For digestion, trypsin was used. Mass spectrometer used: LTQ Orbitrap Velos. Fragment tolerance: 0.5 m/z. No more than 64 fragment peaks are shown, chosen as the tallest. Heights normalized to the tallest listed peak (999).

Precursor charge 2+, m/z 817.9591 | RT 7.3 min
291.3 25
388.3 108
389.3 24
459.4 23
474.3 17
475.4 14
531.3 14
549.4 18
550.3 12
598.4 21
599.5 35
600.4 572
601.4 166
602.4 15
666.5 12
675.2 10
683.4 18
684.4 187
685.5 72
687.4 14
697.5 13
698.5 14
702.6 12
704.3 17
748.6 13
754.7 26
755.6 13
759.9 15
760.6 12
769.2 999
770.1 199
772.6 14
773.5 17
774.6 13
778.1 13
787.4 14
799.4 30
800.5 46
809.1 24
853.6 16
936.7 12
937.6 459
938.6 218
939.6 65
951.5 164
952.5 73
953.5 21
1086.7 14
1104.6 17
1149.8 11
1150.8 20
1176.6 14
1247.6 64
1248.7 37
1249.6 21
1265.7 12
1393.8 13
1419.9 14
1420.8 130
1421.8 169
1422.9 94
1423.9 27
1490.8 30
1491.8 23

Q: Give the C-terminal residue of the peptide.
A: Lysine, written K.

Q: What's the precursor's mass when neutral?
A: 1633.904 Da, which is the difference m/z − 1.00728 multiplied by 2.

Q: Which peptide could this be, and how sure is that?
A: (itraq4)-GK(itraq4)GS(ph)PRPQAPK(itraq4) - confident

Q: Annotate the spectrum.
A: 291.3: y1, 388.3: y2, 389.3: y2+i, 459.4: y3, 600.4: b4-H3PO4, 601.4: b4-H3PO4+i, 684.4: y5, 685.5: y5+i, 697.5: b5-H3PO4, 769.2: prec-H3PO4²⁺, 809.1: prec-H2O²⁺, 853.6: b6-H3PO4, 937.6: y7, 938.6: y7+i, 951.5: b6, 952.5: b6+i, 1149.8: b9-H3PO4, 1176.6: b8, 1247.6: b9, 1248.7: b9+i

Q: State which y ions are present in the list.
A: y1, y2, y3, y5 and y7.

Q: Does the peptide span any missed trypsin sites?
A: The number of missed sites is 1: after K2.

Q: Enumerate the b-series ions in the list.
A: b6, b8 and b9.

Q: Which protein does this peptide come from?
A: Nucleolar and coiled-body phosphoprotein 1 (NOLC1, Q14978), residues 535 to 545.